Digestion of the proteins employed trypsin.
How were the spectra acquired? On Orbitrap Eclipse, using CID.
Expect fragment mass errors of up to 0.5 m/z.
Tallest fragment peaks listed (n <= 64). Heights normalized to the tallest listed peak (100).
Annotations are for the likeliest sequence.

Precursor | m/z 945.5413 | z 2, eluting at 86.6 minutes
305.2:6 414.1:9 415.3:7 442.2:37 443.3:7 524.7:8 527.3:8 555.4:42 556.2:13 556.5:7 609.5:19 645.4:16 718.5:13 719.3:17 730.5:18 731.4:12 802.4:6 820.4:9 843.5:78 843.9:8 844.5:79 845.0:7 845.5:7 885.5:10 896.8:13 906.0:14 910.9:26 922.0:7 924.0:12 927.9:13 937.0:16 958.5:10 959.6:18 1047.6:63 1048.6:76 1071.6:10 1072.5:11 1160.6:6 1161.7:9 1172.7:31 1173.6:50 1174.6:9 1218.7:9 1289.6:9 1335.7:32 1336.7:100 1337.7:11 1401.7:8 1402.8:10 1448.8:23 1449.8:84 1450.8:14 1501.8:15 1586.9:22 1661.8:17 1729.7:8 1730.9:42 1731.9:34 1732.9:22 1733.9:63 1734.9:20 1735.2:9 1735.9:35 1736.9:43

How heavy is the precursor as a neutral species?
That works out to 1889.068 Da: (m/z − 1.00728) × 2.

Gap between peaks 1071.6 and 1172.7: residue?
The difference is 101.1, which corresponds to threonine (T), residue mass 101.0.

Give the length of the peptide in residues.
15 residues long.

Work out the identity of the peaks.
y8 730.5
y9 +L 843.5
y10 +D 958.5
y11 +L 1071.6
y12 +T 1172.7
y13 +Y 1335.7
y14 +L 1448.8
b1 +(+304.21)-H 442.2
b2 +L 555.4
b3 +Y 718.5
b6 +TLD 1047.6
b7 +L 1160.6
b8++ +G 609.5
b10 +AL 1401.7
b4-NH3 802.4
a1 414.1
b1 iso1 443.3
b2 iso1 556.2

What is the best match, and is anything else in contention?
(+304.21)-HLYTLDLGALVAGSR
Confidence: almost certain, 99%
Other contenders: none

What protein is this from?
ATP-dependent Clp protease ATP-binding subunit (J4032_02715, A0ABY3WDC2), residues 243 to 257; it is shared, with other genes numbering 1.

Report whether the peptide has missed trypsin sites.
No.

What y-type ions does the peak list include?
y8, y9, y10, y11, y12, y13 and y14.

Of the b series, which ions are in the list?
b1, b2, b3, b6, b7, b8 and b10.